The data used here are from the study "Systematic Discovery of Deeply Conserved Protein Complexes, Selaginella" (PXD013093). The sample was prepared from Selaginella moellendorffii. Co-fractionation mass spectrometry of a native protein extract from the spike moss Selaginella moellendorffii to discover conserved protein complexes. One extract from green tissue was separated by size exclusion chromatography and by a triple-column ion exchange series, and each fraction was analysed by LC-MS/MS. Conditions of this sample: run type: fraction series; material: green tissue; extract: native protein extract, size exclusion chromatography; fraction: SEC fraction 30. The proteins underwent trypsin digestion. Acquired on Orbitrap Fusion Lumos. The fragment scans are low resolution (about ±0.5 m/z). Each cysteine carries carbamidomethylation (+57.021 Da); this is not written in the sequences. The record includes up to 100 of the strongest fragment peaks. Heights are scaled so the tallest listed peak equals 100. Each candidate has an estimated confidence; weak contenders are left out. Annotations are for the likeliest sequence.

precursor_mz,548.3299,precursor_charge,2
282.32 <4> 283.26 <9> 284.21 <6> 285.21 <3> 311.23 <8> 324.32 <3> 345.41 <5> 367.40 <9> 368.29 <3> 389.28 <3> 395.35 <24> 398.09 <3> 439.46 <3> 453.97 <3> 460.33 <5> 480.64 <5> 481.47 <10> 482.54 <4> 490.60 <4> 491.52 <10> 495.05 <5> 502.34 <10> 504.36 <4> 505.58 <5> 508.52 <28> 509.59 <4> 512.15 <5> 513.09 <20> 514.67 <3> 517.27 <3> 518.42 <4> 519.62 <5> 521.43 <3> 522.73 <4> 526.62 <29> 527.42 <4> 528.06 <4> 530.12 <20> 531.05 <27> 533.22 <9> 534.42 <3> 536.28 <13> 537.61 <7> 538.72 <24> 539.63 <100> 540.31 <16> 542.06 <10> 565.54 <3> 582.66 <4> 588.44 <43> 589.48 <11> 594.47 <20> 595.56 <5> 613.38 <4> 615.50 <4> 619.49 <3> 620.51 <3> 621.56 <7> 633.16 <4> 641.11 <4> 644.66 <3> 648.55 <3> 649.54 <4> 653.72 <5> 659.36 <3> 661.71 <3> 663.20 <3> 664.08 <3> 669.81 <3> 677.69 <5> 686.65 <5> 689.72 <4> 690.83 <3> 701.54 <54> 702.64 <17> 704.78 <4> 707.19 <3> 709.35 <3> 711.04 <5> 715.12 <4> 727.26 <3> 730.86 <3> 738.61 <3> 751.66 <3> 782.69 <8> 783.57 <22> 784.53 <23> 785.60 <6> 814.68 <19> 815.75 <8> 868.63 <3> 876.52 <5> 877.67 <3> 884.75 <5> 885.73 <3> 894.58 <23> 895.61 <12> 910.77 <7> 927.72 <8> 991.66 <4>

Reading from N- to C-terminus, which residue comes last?
Arginine, R.

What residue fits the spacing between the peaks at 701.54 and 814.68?
The gap amounts to 113.14; the matching residue is leucine or isoleucine (L/I) at residue mass 113.08.

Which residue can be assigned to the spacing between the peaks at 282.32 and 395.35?
Peak-to-peak difference 113.03; matches leucine or isoleucine (L/I), residue mass 113.08.

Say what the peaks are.
  345.41 y3 +GIR
  460.33 y4 +D
  588.44 y6 +GA
  701.54 y7 +I
  814.68 y8 +I
  927.72 y9 +L
  513.09 y10^2+ +P
  282.32 b3 +APL
  395.35 b4 +I
  508.52 b5 +I
  565.54 b6 +G
  367.40 a4
  539.63 p-H2O^2+
  509.59 b5 M+1
  589.48 y6 M+1
  702.64 y7 M+1
  815.75 y8 M+1

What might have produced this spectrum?
APLIIGADGIR [0.99]

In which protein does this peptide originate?
FAD-binding domain-containing protein (SELMODRAFT_447003, D8SVZ3), residues 183 to 193; number of other genes with the same peptide: 1.